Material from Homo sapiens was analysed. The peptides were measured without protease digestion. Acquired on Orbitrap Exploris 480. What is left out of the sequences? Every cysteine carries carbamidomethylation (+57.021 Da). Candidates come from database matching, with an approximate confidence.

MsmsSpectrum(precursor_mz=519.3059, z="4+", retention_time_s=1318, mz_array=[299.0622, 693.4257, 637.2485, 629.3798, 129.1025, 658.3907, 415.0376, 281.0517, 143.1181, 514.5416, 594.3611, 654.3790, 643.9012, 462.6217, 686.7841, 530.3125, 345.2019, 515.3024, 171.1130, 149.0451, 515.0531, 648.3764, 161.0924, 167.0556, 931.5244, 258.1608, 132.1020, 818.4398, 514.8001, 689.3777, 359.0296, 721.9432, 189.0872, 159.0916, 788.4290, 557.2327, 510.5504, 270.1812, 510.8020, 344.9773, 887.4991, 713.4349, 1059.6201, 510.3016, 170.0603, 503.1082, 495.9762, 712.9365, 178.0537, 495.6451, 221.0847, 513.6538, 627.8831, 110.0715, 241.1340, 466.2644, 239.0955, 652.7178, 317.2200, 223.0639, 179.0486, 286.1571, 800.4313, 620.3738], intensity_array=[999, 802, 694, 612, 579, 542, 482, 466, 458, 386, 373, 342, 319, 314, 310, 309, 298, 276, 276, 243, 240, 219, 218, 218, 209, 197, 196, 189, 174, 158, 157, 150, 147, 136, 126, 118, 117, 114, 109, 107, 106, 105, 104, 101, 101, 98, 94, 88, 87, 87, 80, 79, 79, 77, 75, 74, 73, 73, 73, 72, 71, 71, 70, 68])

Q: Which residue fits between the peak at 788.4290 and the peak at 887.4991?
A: The gap comes to 99.0701. The residue that fits is valine (V), residue mass 99.0684.

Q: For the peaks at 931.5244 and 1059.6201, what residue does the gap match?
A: That is a gap of 128.0957, so it matches lysine (K) (residue mass 128.0950).

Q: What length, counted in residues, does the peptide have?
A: It contains 19 residues.

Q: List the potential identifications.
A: {"TSSSRAVVVKKIETRDGKL": "confident"}

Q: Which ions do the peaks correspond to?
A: 132.1020 y1, 143.1181 int(AV-CO), 161.0924 a2, 171.1130 int(AV), 189.0872 b2, 270.1812 int(AVV), 317.2200 y3, 345.2019 y6^2+, 462.6217 y12^3+, 466.2644 y8^2+, 495.6451 y13^3+, 495.9762 y13^3+ isotope, 514.8001 parent-H2O^4+, 515.0531 parent-NH3^4+, 515.3024 parent-NH3^4+ isotope, 530.3125 y9^2+, 594.3611 y10^2+, 620.3738 b12-NH3^2+, 629.3798 y17^3+, 643.9012 y11^2+, 648.3764 b18^3+, 658.3907 y18^3+, 693.4257 y12^2+, 788.4290 b8, 800.4313 y7-H2O, 818.4398 y7, 887.4991 b9, 931.5244 y8, 1059.6201 y9

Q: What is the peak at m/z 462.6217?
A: m/z 462.6217 represents y12^3+, namely the last 12 residues (VVKKIETRDGKL), charge 3+.

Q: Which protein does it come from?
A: Keratin, type II cytoskeletal 8 (KRT8, P05787), residues 455 to 473.

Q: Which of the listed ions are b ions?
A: b2, b8, b9 and b18.